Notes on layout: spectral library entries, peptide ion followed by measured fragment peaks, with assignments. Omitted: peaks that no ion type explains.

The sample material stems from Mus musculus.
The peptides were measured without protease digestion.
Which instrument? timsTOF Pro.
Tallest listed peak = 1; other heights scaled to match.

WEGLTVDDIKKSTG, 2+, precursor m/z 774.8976
  373.143; 0.074 b3
  392.210; 0.048 y4
  458.234; 0.036 a4
  486.232; 0.039 b4
  520.311; 0.073 y5
  587.273; 0.054 b5
  633.386; 0.052 y6
  748.411; 0.042 y7
  863.446; 0.076 y8
  962.507; 0.081 y9
  1063.555; 0.220 y10
  1233.664; 0.298 y12
  1548.774; 1.000 prec
Confidence: almost certain